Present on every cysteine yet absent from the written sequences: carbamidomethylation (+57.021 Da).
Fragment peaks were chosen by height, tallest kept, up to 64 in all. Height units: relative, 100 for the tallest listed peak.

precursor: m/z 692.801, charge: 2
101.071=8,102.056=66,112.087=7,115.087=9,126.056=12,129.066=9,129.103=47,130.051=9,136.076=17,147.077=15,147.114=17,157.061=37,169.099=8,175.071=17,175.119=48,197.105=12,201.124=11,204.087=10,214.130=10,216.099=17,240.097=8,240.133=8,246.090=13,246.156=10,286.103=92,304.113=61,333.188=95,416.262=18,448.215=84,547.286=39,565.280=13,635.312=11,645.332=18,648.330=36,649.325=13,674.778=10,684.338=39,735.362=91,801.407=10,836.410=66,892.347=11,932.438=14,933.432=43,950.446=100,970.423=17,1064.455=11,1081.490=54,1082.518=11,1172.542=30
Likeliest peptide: SSEMNTSTVN[Deamidated]SAR
Match confidence: confident
Not ruled out: none in contention
Modified residues: deamidation on N10; Protein match: Lamin-B1 (LMNB1, P20700); Protein positions: 278-290
Ions assigned: 102.056 (E immonium); 112.087 (R-NH3 immonium); 147.077 (a2); 157.061 (b2-H2O); 175.071 (b2); 175.119 (y1); 201.124 (internal TV); 216.099 (internal NT); 246.090 (internal MN); 246.156 (y2); 286.103 (b3-H2O); 304.113 (b3); 333.188 (y3); 448.215 (y4); 547.286 (y5); 648.330 (y6); 735.362 (y7); 836.410 (y8); 932.438 (y9-H2O); 933.432 (y9-NH3); 950.446 (y9); 1081.490 (y10)

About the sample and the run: Sample source (organism): Homo sapiens. Recorded for this sample: run type: fraction series; strain: Hep3B; material: cells; health: hepatocellular carcinoma; method: Q Exactive, data-dependent LC-MS/MS; fraction: fraction 15. Precursor fragmentation: HCD.